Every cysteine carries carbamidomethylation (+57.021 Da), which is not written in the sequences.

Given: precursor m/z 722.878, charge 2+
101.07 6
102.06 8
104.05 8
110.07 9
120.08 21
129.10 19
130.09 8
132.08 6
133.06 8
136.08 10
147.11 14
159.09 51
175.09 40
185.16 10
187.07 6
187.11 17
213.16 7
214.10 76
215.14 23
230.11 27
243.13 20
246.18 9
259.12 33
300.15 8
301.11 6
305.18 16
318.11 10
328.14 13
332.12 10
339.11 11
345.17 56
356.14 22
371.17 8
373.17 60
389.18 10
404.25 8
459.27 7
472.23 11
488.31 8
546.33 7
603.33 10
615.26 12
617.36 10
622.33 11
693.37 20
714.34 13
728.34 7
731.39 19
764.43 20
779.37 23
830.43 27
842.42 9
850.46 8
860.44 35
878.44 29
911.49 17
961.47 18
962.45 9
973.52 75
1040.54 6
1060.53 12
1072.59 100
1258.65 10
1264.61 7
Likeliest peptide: WWVLEQDEIVK
Confidence: 99%
Chemical formula: C69H101N15O19
Share of listed intensity explained: 41%
Bond coverage: 8 of 10
Protein: NAD(P)-binding domain-containing protein (SMACR_06331, A0A8S9A4W0)
Location: 225-235
Measured neutral mass: 1443.741 Da
Ion assignments: 1072.59 (y_9); 973.52 (y_8); 373.17 (b_2); 345.17 (a_2); 159.09 (immonium W); 860.44 (y_7); 129.10 (y_1-H2O); 731.39 (y_6); 147.11 (y_1); 472.23 (b_3); 603.33 (y_5); 842.42 (b_6); 246.18 (y_2); 130.09 (y_1-NH3); 488.31 (y_4); 102.06 (immonium E); 101.07 (immonium Q)

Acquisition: Species: Sordaria macrospora. Protein cleavage by trypsin.